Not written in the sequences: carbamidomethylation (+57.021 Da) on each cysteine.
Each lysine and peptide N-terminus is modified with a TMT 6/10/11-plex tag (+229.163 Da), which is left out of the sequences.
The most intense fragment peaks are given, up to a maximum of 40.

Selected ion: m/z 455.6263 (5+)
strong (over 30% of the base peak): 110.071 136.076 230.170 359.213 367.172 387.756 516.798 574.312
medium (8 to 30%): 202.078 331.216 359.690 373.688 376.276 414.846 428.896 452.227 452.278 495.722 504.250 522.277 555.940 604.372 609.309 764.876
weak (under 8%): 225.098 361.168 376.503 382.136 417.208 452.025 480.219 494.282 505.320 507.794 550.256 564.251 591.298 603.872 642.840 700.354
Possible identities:
1. EYSHEDHDEEIREK	confident
Mods: only the fixed ones | Formula: C91[13C]8H150N24[15N]2O35 | Monoisotopic mass: 2273.0966 Da | Cleavages seen: 13 of 13 | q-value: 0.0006 | Precursor neutral mass: 2273.095 Da | Order taken from the database: none
Peak annotations: imm H = 110.071; imm Y = 136.076; internal-SH = 225.098; intact tag = 230.170; y3^2+ = 331.216; b1 = 359.213; b4^2+ = 373.688; y1 = 376.276; b7^3+ = 376.503; internal-HED = 382.136; y4^2+ = 387.756; b8^3+ = 414.846; y8^3+ = 428.896; precursor-18^5+ = 452.025; precursor-18^5+ 13C = 452.227; y5^2+ = 452.278; a2 = 494.282; b6^2+ = 495.722; y2 = 505.320; y6-18^2+ = 507.794; y6^2+ = 516.798; b2 = 522.277; y11^3+ = 555.940; b7^2+ = 564.251; y7^2+ = 574.312; b3-18 = 591.298; b3 = 609.309; y8^2+ = 642.840; y9^2+ = 700.354; y10^2+ = 764.876

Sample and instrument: Derived from Chryseobacterium sp. P567. Protease for the digest: trypsin. Fragmentation: HCD; instrument: Orbitrap Exploris 480.